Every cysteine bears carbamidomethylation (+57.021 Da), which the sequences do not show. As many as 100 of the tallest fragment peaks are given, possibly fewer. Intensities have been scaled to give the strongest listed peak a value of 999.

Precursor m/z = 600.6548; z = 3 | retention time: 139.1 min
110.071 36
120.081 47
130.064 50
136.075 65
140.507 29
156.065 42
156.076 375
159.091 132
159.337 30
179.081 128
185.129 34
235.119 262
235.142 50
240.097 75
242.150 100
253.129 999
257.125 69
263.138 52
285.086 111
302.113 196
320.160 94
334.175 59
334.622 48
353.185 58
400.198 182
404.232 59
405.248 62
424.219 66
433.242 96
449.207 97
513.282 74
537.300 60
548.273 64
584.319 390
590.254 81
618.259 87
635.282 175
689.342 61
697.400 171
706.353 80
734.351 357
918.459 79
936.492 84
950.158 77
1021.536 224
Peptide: WDIGYVLQQIALFPH (0.99)
Modifications: none
Elemental formula: C88H126N20O21
Calculated mass: 1798.9406 Da
Error: +1.1 ppm
Intensity explained: 72%
Bond coverage: 9 of 14
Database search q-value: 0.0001
Measured neutral mass: 1798.943 Da
Residues whose order the peaks leave open: W1-D2, I3-Y5, L7-Q9
Fragment ions:
110.071  immonium H
120.081  immonium F
136.075  immonium Y
156.076  y1
159.091  immonium W
185.129  IA internal
235.119  y2-H2O
235.142  YV-CO internal
242.150  LQ internal
253.129  y2
257.125  QQ internal
263.138  YV internal
302.113  b2
320.160  GYV internal
334.175  IGY internal
400.198  y3
433.242  IGYV internal
513.282  y4
584.319  y5
635.282  b5
697.400  y6
706.353  a6
734.351  b6
936.492  y8-NH3

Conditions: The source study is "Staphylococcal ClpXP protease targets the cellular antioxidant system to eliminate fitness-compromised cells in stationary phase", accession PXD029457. This sample is of Staphylococcus aureus origin. The protease used was trypsin. Instrument used: Orbitrap Fusion Lumos.